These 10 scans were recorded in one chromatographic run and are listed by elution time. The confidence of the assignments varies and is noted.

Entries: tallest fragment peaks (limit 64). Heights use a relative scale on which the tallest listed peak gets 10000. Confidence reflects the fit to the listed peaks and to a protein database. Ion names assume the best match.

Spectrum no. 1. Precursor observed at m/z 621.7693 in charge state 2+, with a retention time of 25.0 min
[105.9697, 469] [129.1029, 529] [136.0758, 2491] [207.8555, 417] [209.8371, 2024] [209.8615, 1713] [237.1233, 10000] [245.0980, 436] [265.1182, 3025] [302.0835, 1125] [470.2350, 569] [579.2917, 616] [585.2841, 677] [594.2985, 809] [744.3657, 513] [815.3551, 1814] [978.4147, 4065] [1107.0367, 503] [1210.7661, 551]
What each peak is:
y4: 470.2350
y7 +TED: 815.3551
y8 +Y: 978.4147
b2 +TY: 265.1182
y1-18: 129.1029
a2: 237.1233
Imm-Y: 136.0758
Possible peptides:
1. TYYTEDGHEK, high

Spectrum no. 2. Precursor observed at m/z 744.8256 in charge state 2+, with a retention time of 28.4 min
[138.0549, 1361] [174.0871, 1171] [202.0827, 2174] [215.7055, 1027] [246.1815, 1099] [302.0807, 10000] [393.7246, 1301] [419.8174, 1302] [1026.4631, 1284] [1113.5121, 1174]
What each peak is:
y2 +VK: 246.1815
y9: 1026.4631
y10 +S: 1113.5121
b2 +NS: 202.0827
a2: 174.0871
Possible peptides:
1. NSSSSSSM[Oxidation]TTEQVK, high

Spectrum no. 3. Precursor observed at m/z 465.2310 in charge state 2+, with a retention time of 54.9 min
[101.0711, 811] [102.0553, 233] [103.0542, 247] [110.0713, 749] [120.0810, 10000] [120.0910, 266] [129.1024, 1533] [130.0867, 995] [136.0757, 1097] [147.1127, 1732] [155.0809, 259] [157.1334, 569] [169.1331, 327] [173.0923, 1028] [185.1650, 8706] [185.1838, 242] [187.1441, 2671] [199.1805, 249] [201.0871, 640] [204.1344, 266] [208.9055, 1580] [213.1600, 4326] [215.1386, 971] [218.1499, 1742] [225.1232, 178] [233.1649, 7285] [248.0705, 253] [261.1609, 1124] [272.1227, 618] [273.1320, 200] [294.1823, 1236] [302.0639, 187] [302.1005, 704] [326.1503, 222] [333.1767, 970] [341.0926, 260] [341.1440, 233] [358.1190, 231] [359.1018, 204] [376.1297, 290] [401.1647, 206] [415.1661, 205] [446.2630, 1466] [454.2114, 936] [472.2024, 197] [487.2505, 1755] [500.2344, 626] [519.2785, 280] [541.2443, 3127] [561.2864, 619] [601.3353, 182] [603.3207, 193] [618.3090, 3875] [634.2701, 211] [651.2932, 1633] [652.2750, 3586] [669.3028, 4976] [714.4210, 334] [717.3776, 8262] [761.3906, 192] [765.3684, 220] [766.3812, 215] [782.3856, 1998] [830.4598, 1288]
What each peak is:
y1 +K: 147.1127
y2 +F: 294.1823
y3 +C[Carbamidomethyl]: 454.2114
y4 +S: 541.2443
y5 +Q: 669.3028
y6 +L: 782.3856
b2 +FL: 261.1609
y1-18: 129.1024
y1-17: 130.0867
y5-18: 651.2932
y5-17: 652.2750
y5-18(2+): 326.1503
y6-17: 765.3684
a2: 233.1649
SC[Carbamidomethyl] internal: 248.0705
QSC[Carbamidomethyl]-18 internal: 358.1190
QSC[Carbamidomethyl] internal: 376.1297
Imm-Q: 101.0711
Imm-F: 120.0810
Possible peptides:
1. FLQSC[Carbamidomethyl]FK, very high
Further peaks fit a co-eluting peptide: VLVGDIDAK [z=2] - b2 213.1600, y2 218.1499, y3 333.1767, y4 446.2630, y5 561.2864, y6 618.3090, y7 717.3776, y8 830.4598

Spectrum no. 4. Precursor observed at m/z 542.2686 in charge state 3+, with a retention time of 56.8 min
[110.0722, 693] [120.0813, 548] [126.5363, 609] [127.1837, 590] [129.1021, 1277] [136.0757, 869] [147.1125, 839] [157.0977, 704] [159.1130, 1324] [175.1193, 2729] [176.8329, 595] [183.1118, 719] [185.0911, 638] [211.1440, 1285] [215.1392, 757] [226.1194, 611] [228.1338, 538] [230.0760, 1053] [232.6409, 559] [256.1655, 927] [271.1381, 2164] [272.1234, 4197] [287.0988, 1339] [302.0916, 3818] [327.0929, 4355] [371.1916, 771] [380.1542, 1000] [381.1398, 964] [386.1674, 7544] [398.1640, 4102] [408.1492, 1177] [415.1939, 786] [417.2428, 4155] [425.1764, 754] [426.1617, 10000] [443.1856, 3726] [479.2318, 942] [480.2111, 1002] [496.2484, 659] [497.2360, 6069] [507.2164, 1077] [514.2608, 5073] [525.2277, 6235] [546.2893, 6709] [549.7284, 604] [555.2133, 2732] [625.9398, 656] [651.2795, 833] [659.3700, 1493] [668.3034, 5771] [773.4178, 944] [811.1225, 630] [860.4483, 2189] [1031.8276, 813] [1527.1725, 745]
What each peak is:
y1 +R: 175.1193
y3 +LE: 417.2428
y4 +E: 546.2893
y5 +L: 659.3700
y6 +N: 773.4178
y7 +S: 860.4483
b5: 555.2133
b6 +L: 668.3034
b6-17: 651.2795
Imm-H: 110.0722
Possible peptides:
1. SSEHNLPSNLELER, very high

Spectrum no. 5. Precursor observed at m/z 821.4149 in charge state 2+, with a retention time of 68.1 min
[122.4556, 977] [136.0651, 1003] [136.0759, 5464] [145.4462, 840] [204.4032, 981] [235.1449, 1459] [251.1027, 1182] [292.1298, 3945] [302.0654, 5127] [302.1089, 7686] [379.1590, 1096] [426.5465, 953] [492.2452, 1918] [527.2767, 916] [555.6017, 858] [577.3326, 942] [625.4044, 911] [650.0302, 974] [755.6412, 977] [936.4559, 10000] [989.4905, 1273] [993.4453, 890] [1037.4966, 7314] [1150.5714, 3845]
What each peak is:
y8: 936.4559
y9 +T: 1037.4966
y10 +I: 1150.5714
b4: 492.2452
SY internal: 251.1027
YQ internal: 292.1298
SYQ internal: 379.1590
Imm-Y: 136.0759
Possible peptides:
1. ISYQITPSNVSNYR, low

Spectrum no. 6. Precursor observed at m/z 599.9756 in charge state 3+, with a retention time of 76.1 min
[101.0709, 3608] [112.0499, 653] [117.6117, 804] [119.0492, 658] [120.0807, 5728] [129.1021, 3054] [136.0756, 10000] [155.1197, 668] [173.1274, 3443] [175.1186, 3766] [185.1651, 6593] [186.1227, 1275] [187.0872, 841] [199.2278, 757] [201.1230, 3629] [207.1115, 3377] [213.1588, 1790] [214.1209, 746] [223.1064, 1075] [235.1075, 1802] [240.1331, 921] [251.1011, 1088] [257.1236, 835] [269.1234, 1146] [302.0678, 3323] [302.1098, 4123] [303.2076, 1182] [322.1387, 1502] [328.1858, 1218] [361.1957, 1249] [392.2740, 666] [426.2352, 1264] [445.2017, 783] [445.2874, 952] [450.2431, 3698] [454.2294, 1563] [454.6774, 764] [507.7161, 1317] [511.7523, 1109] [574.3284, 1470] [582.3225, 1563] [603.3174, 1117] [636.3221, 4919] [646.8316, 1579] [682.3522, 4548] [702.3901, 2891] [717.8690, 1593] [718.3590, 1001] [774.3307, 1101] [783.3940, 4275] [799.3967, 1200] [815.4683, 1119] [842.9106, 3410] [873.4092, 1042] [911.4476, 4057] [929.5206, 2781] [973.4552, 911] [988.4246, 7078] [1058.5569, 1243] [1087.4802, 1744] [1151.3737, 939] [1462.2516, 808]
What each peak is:
y1 +R: 175.1186
y4 +AAK: 445.2874
y5 +E: 574.3284
y6 +Q: 702.3901
y7 +L: 815.4683
y8 +N: 929.5206
y9 +E: 1058.5569
y10(2+) +F: 603.3174
y11(2+) +S: 646.8316
y12(2+) +A: 682.3522
y13(2+) +A: 717.8690
y14(2+) +Y: 799.3967
y15(2+) +S: 842.9106
b2 +IS: 201.1230
a2: 173.1274
SYA internal: 322.1387
Imm-Q: 101.0709
Imm-F: 120.0807
Imm-Y: 136.0756
Possible peptides:
1. ISYAASFENLQEAAKR, very high

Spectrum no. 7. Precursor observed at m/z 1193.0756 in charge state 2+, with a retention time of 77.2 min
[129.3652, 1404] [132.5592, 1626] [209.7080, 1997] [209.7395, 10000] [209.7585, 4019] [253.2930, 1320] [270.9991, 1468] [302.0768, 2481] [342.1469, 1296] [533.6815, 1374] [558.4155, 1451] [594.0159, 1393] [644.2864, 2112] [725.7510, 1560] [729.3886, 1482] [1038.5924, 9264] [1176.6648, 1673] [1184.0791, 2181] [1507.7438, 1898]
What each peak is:
y7: 729.3886
y10 +PVL: 1038.5924
y14: 1507.7438
b7: 644.2864
precursor-18(2+): 1184.0791
Possible peptides:
1. DAGATEVYAC[Carbamidomethyl]ATHPVLSGPAIER, low

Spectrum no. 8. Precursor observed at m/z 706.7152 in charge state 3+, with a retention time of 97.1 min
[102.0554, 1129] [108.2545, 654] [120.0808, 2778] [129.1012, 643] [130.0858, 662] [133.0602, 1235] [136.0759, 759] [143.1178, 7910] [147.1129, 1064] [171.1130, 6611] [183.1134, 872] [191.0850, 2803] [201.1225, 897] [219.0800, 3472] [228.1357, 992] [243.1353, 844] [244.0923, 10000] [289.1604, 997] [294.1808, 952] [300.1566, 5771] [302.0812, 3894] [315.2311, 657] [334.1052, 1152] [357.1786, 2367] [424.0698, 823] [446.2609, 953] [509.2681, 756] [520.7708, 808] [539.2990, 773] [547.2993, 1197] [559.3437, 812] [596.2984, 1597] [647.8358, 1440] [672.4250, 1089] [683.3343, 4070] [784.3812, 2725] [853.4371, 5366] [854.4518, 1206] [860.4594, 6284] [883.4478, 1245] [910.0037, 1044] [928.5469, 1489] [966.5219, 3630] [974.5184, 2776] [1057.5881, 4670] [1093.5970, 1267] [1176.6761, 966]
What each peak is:
y1 +K: 147.1129
y2 +F: 294.1808
y4 +SQ: 509.2681
y5 +S: 596.2984
y6 +S: 683.3343
y8 +GL: 853.4371
y9 +L: 966.5219
y11 +PI: 1176.6761
y16(2+): 860.4594
y17(2+) +V: 910.0037
y18(2+) +E: 974.5184
b2 +GI: 171.1130
b3 +E: 300.1566
y1-18: 129.1012
y1-17: 130.0858
a2: 143.1178
LS-18 internal: 183.1134
LS internal: 201.1225
IE internal: 243.1353
Imm-E: 102.0554
Imm-F: 120.0808
Possible peptides:
1. GIEVGGC[Carbamidomethyl]RLPILGLSSSQFK, very high
Further peaks fit a co-eluting peptide: DQIEQQIIDLAK [z=2] - b2 244.0923, b3 357.1786, y4 446.2609, y5 559.3437, y6 672.4250, y8 928.5469, y9 1057.5881

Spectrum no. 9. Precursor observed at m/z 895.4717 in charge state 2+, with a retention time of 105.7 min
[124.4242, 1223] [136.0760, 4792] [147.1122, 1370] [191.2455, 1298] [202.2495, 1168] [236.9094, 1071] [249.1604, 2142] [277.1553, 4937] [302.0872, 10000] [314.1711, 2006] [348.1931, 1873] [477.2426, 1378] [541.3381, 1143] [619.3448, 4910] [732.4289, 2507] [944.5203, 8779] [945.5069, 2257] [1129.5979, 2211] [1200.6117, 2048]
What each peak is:
y1 +K: 147.1122
y5: 619.3448
y6 +L: 732.4289
y8 +PD: 944.5203
y10 +AN: 1129.5979
y11 +A: 1200.6117
b2 +YL: 277.1553
b3 +A: 348.1931
b4 +E: 477.2426
a2: 249.1604
LAE internal: 314.1711
Imm-Y: 136.0760
Possible peptides:
1. YLAELAANPDLPDFIK, very high

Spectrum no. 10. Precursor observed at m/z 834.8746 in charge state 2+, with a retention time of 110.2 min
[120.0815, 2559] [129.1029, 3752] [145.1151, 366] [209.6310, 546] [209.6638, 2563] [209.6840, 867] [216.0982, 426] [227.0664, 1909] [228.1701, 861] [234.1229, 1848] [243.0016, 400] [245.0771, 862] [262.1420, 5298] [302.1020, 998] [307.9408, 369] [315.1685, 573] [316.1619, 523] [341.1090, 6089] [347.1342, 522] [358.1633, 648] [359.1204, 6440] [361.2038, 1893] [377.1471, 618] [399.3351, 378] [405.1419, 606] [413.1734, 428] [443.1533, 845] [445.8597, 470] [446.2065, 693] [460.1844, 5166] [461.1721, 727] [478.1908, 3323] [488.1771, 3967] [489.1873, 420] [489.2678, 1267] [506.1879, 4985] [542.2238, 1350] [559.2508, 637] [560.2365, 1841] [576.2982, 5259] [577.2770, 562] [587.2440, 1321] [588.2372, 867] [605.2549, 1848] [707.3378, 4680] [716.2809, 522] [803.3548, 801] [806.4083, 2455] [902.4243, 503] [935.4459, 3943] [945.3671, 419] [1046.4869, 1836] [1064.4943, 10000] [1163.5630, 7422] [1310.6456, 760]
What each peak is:
y2 +KD: 262.1420
y3 +V: 361.2038
y4 +Q: 489.2678
y5 +S: 576.2982
y6 +M: 707.3378
y7 +V: 806.4083
y8 +E: 935.4459
y9 +E: 1064.4943
y10 +V: 1163.5630
y11 +F: 1310.6456
b2 +ED: 245.0771
b3 +N: 359.1204
b4 +F: 506.1879
b5 +V: 605.2549
y9-18: 1046.4869
b2-18: 227.0664
b3-18: 341.1090
b4-18: 488.1771
b5-18: 587.2440
b5-17: 588.2372
b6-18: 716.2809
a4: 478.1908
SQ internal: 216.0982
VK internal: 228.1701
SQV internal: 315.1685
VEE internal: 358.1633
DNF internal: 377.1471
VMSQ internal: 446.2065
Imm-F: 120.0815
Possible peptides:
1. EDNFVEEVMSQVKD, very high

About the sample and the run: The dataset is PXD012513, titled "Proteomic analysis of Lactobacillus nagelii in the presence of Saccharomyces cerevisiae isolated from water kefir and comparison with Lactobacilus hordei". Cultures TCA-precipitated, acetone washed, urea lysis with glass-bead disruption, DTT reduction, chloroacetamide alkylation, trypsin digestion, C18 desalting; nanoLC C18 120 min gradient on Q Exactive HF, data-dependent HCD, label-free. Sample details: organism: Liquorilactobacillus hordei; strain: TMW 1.1822; material: whole culture cells; treatment: none (single culture); time: 10 hour; medium: water kefir medium. Proteins were digested with trypsin. The mass spectrometer used was Q Exactive HF, with HCD as the fragmentation method.